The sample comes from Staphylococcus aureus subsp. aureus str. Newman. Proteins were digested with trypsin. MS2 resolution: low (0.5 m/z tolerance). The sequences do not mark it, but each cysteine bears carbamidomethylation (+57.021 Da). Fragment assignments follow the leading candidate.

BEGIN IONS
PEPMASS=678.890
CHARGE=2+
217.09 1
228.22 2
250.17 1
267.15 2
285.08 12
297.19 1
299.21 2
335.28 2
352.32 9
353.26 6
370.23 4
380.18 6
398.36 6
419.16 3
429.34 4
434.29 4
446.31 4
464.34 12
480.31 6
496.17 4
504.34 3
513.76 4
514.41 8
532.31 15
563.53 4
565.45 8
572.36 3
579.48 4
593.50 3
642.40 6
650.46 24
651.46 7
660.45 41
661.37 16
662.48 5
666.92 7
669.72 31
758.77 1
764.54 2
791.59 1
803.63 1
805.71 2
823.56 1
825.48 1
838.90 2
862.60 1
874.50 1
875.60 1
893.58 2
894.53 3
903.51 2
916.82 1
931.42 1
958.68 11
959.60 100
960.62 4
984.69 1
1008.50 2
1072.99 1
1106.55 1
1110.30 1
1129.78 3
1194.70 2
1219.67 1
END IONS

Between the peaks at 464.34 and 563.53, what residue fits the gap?
Gap: 99.19 | Match: valine (V) | Residue mass: 99.07

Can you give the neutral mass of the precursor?
Computed: 1355.765 Da. Method: (m/z − 1.00728) × 2.

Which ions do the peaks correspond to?
| m/z | ion |
|---|---|
| 464.34 | y4 |
| 563.53 | y5 +V |
| 959.60 | y9 |
| 480.31 | y9++ |
| 1129.78 | y11 +GI |
| 565.45 | y11++ |
| 285.08 | b3 +ING |
| 398.36 | b4 +I |
| 893.58 | b9 |
| 446.31 | y4-H2O |
| 267.15 | b3-H2O |
| 380.18 | b4-H2O |
| 370.23 | a4 |
| 669.72 | precursor-H2O++ |
| 960.62 | y9 iso1 |

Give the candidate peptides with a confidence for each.
INGIPAVEVHATK[Label:13C(6)15N(2)]
Assignment confidence: 0.98

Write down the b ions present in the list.
b3, b4 and b9.

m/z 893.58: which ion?
The signal at m/z 893.58 is annotated b9: the first 9 residues (INGIPAVEV), charge 1+.